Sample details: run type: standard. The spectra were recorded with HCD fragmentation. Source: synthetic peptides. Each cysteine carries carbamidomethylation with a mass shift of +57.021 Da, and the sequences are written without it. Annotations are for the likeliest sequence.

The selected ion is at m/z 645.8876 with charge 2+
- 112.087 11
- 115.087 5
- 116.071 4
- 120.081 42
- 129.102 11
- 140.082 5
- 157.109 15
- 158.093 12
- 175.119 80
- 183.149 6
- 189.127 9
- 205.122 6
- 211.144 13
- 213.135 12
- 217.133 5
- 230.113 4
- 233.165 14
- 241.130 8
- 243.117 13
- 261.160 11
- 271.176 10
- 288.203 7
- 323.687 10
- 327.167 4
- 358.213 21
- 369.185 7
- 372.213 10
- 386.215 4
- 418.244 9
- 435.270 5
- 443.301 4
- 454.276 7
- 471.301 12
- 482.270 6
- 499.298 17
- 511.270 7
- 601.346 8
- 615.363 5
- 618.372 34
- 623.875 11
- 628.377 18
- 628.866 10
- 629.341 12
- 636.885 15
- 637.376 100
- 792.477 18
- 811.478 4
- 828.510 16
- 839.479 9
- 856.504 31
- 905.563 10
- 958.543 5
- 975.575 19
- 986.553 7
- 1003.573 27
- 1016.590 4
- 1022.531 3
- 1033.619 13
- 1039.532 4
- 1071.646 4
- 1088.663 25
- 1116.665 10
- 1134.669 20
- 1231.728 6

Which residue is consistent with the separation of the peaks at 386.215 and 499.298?
The spacing comes out at 113.083. That corresponds to leucine or isoleucine (L/I), residue mass 113.084.

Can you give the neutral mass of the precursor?
1289.761 Da [(m/z − 1.00728) × 2].

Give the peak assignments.
  175.119 y1 +R
  288.203 y2 +I
  435.270 y3 +F
  792.477 y6 +FPL
  905.563 y7 +L
  1033.619 y8 +Q
  1134.669 y9 +T
  386.215 b3 +RTQ
  499.298 b4 +L
  323.687 b5(2+) +F
  372.213 b6(2+) +P
  856.504 b7 +L
  1003.573 b8 +F
  1116.665 b9 +I
  157.109 y1-H2O
  158.093 y1-NH3
  271.176 y2-NH3
  418.244 y3-NH3
  628.377 y5-NH3
  1016.590 y8-NH3
  241.130 b2-NH3
  369.185 b3-NH3
  482.270 b4-NH3
  629.341 b5-NH3
  839.479 b7-NH3
  986.553 b8-NH3
  471.301 a4
  828.510 a7
  975.575 a8
  1088.663 a9
  636.885 precursor-H2O(2+)
  637.376 precursor-NH3(2+)
  183.149 int. PL-CO
  211.144 int. PL
  230.113 int. TQ
  233.165 int. LF-CO
  261.160 int. LF
  358.213 int. LFP
  112.087 imm R-NH3
  120.081 imm F

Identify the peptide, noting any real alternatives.
RTQLFPLFIR
Conf.: 0.99